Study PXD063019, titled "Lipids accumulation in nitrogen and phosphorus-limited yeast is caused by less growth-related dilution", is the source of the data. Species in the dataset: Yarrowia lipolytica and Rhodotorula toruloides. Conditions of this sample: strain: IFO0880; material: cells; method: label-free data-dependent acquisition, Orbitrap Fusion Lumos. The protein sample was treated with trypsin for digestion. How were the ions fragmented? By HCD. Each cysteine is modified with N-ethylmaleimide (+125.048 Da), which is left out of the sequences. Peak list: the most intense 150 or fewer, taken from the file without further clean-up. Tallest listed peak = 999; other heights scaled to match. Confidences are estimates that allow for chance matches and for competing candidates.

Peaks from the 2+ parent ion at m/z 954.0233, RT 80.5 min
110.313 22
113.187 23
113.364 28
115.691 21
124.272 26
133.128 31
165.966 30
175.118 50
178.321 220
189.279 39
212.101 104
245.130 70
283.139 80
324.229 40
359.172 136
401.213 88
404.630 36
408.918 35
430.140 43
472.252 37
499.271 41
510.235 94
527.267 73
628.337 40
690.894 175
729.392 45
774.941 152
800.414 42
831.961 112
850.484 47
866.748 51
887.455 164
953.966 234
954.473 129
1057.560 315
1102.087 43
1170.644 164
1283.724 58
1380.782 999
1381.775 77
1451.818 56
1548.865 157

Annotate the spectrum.
175.12: y1 +R
401.21: y3 +PE
472.25: y4 +A
628.34: y6 +VG
729.39: y7 +T
800.41: y8 +A
887.46: y9 +S
1057.56: y11 +GL
1170.64: y12 +I
1283.72: y13 +I
1380.78: y14 +P
690.89: y14++
1451.82: y15 +A
1548.87: y16 +P
774.94: y16++
831.96: y17++ +N
245.13: b2 +LM
359.17: b3 +N
527.27: b5 +PA
850.48: b8 +PII
510.24: b5-NH3
499.27: a5
212.10: internal-NP
283.14: internal-NPA
324.23: internal-PII
1381.78: y14 M+1

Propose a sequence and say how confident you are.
{"LMNPAPIIGLSATVGAPER": "high"}